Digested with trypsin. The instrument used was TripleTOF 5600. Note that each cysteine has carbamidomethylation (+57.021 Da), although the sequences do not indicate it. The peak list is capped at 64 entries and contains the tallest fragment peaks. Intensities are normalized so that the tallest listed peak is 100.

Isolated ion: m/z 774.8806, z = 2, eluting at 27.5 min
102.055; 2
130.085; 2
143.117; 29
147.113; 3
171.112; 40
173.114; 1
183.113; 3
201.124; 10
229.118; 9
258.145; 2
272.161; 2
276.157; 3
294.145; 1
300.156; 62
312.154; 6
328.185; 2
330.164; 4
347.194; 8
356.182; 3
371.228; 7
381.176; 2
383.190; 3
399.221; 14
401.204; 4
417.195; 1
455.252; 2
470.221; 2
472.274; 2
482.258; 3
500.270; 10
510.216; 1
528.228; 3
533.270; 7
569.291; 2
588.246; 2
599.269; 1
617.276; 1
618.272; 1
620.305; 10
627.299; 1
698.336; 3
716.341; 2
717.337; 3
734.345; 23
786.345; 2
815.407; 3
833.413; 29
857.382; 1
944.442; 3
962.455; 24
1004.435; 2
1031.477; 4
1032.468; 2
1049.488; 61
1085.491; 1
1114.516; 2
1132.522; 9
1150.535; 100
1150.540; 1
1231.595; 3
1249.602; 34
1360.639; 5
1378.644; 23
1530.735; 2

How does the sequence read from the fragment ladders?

Since the precursor at m/z 774.8806 has charge 2+, its neutral mass is 1547.747 Da.

In the y series, reading runs from the C-terminus and begins at water plus a proton (19.018):
y1 147.113: +128.095 = K
y2 276.157: +129.044 = E
y3 347.194: +71.037 = A
y4 533.270: +186.076 = W
y5 620.305: +87.035 = S
y6 734.345: +114.040 = N
y7 833.413: +99.068 = V
y8 962.455: +129.042 = E
y9 1049.488: +87.033 = S
y10 1150.535: +101.047 = T
y11 1249.602: +99.067 = V
y12 1378.644: +129.042 = E
Difference between MH+ and the last y ion: 170.11 = possibly A + V, or G + L/I (order not shown)

b ladder as read from the N-terminus, with a proton (1.007) as the base:
b2 171.112: +170.105 = possibly A + V, or G + L/I (order not shown)
b3 300.156: +129.044 = E
b4 399.221: +99.065 = V
b5 500.270: +101.049 = T
b7 716.341: +216.071 = possibly D + T, or E + S (order not shown)
b8 815.407: +99.066 = V

Putting the steps together: {170.105}EVTSEVNSWAEK. This is not a full sequence.

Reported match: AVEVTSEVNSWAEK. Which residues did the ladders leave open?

The gap of 170.105 is AV, calculated 170.106.
Total: 1547.747 Da calculated, 1547.747 Da from the precursor.

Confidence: almost certain
Ion assignments: 102.055: E immonium; 130.085: y1-NH3; 143.117: a2; 147.113: y1; 171.112: b2; 183.113: VT-H2O internal; 201.124: VT internal; 229.118: VE internal; 258.145: y2-H2O; 272.161: a3; 276.157: y2; 300.156: b3; 328.185: VEV internal; 330.164: y3-NH3; 347.194: y3; 371.228: a4; 399.221: b4; 417.195: EVTS internal; 472.274: a5; 482.258: b5-H2O; 500.270: b5; 533.270: y4; 569.291: b6-H2O; 620.305: y5; 698.336: b7-H2O; 716.341: b7; 734.345: y6; 815.407: b8; 833.413: y7; 944.442: y8-H2O; 962.455: y8; 1031.477: y9-H2O; 1032.468: y9-NH3; 1049.488: y9; 1132.522: y10-H2O; 1150.535: y10; 1231.595: y11-H2O; 1249.602: y11; 1360.639: y12-H2O; 1378.644: y12